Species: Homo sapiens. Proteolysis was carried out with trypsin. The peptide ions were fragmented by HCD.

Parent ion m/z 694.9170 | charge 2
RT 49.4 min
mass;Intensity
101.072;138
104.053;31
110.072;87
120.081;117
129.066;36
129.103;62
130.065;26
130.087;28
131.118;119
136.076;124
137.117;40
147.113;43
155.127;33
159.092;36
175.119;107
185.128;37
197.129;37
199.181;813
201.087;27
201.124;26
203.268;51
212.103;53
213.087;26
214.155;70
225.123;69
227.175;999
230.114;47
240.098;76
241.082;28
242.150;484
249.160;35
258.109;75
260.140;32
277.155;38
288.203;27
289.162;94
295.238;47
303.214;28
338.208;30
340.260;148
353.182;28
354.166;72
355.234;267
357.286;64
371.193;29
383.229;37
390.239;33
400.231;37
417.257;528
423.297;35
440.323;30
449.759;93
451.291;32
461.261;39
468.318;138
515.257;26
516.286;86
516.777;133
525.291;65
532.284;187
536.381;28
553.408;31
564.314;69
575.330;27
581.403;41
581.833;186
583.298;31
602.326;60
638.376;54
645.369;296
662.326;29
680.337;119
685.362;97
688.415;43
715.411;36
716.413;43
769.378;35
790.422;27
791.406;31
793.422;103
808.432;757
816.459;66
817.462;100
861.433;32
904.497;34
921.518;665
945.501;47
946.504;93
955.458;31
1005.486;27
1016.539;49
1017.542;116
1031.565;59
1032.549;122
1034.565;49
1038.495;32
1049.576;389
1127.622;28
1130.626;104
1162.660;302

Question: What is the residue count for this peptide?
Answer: Length: 11 residues.

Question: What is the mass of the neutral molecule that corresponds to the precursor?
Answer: Multiplying (m/z − 1.00728) by 2 gives a neutral mass of 1387.819 Da.

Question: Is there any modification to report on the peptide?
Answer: Modifications to report: none.

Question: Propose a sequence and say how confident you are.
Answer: LLLQLYLDNRK
Estimated confidence: 0.99

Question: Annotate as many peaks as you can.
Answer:
101.072  Imm-Q
129.103  y1-H2O
130.087  y1-NH3
136.076  Imm-Y
147.113  y1
199.181  a2
214.155  int. LQ-CO
227.175  b2
242.150  int. LQ
249.160  int. LY-CO
277.155  int. LY
303.214  y2
340.260  b3
355.234  int. LLQ
390.239  int. LYL
400.231  y3-NH3
417.257  y3
440.323  a4
451.291  b4-NH3
461.261  y7++
468.318  b4
515.257  y4-NH3
516.286  y8-H2O++
516.777  y8-NH3++
525.291  y8++
532.284  y4
553.408  a5
581.403  b5
581.833  y9++
638.376  y10++
645.369  y5
790.422  y6-H2O
791.406  y6-NH3
808.432  y6
904.497  y7-NH3
921.518  y7
1031.565  y8-H2O
1032.549  y8-NH3
1049.576  y8
1162.660  y9

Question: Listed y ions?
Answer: y1, y2, y3, y4, y5, y6, y7, y8, y9 and y10.

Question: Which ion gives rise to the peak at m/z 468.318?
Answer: Ion b4 is the peak at m/z 468.318: the first 4 residues (LLLQ), charge 1+.